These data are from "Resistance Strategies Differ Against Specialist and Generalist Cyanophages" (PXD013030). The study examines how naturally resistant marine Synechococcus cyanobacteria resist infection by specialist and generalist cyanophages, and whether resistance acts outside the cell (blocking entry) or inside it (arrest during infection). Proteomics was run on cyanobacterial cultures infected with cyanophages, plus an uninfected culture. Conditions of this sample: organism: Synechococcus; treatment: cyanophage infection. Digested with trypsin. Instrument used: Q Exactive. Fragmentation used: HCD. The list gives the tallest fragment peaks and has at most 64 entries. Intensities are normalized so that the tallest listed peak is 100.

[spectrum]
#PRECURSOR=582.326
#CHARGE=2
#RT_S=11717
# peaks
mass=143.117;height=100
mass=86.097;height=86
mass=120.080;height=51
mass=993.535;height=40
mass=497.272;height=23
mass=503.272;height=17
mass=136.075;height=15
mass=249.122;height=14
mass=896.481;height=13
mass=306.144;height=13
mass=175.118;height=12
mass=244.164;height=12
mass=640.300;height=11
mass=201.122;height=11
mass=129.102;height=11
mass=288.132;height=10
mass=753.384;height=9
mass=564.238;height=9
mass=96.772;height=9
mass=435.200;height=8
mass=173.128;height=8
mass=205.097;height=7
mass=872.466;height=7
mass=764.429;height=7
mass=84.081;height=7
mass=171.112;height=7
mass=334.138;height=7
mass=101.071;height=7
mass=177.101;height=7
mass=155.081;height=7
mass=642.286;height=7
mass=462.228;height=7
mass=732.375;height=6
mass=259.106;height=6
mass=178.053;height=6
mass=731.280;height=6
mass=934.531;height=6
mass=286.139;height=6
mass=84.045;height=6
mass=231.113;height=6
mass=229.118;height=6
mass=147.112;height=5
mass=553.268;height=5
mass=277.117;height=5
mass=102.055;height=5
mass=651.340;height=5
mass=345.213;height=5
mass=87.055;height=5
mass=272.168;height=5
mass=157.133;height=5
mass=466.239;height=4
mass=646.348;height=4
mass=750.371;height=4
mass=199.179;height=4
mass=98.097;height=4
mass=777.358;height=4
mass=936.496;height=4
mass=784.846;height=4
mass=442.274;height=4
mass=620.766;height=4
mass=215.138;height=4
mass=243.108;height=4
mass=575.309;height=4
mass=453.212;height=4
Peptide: [Carbamidomethyl]-IPGFSFLTPK
Conf.: 90%
Modified residues: carbamidomethylation on the N-terminus
Formula: C57H86N12O14
Matched intensity: 54%
Cleavages seen: 5 of 9
Residues the ladder does not order: G3-L7
Annotation: imm(K-NH3) at 84.081 | imm(L/I) at 86.097 | imm(F) at 120.080 | y1-H2O at 129.102 | a1 at 143.117 | y1 at 147.112 | PG internal at 155.081 | b1 at 171.112 | GF-CO internal at 177.101 | GF internal at 205.097 | LT internal at 215.138 | y2 at 244.164 | y3 at 345.213 | y9++ at 497.272 | y8 at 896.481 | y9 at 993.535